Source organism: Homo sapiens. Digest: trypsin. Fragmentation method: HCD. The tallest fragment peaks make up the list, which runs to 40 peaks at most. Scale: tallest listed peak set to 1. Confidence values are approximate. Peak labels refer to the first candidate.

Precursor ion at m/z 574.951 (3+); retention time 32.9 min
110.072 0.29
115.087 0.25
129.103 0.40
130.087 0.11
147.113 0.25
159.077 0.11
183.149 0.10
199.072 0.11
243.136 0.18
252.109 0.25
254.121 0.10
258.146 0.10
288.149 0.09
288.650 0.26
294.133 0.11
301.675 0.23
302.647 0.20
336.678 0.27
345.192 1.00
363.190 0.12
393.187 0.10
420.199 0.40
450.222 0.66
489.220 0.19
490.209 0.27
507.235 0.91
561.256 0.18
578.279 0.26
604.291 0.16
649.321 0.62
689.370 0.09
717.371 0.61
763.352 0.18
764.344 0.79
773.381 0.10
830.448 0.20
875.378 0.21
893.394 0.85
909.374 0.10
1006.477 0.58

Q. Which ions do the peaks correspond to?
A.
y1	147.113
y3	363.190
y4	450.222
y5	578.279
y6	649.321
y7	764.344
y8	893.394
y9	1006.477
b4	393.187
b5	507.235
b5^2+	254.121
b6	604.291
b6^2+	302.647
b7	717.371
b8	830.448
y1-H2O	129.103
y1-NH3	130.087
y2-H2O	258.146
y5-NH3	561.256
y8-H2O	875.378
b5-H2O	489.220
b5-NH3	490.209
b6-NH3^2+	294.133
internal-LE	243.136
internal-HN	252.109
internal-PAHN	420.199
immonium H	110.072

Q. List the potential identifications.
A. SPAHNPLLEN(deam)AQSSEK
Confidence: very strong, 99%

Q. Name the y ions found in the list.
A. y1, y3, y4, y5, y6, y7, y8 and y9.

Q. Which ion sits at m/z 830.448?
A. m/z 830.448 = b8; the first 8 residues (SPAHNPLL), charge 1+.

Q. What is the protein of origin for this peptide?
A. Mitogen-activated protein kinase kinase kinase 13 (MAP3K13, O43283), residues 760 to 775.